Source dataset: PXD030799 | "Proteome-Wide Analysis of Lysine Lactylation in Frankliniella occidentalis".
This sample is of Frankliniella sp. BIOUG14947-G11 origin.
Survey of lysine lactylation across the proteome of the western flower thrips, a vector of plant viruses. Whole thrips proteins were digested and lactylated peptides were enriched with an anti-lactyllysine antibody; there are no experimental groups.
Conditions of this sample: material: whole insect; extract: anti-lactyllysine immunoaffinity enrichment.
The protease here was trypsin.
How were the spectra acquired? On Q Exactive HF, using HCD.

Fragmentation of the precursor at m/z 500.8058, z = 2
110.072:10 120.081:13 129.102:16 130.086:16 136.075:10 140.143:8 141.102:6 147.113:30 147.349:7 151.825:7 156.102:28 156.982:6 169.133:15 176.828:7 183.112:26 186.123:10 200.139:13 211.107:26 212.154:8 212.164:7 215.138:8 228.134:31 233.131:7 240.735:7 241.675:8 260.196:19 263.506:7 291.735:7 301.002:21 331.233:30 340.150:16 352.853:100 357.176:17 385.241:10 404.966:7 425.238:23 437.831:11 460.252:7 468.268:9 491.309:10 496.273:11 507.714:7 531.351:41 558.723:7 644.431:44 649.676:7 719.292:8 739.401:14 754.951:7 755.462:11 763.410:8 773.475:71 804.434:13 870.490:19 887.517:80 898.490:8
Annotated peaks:
147.113  y1
260.196  y2
331.233  y3
531.351  y4
644.431  y5
773.475  y6
887.517  y7
228.134  b2
357.176  b3
129.102  y1-H2O
130.086  y1-NH3
755.462  y6-H2O
870.490  y7-NH3
211.107  b2-NH3
340.150  b3-NH3
200.139  a2
385.241  int(LK(+72.02)A)
Candidate: LNELK(+72.02)ALK
Match confidence: probable
Molecular formula: C45H81N11O14; Error: +0.6 ppm; Bonds covered: 7 of 7; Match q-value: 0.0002; Measured neutral mass: 999.597 Da; Order not shown by the fragments: none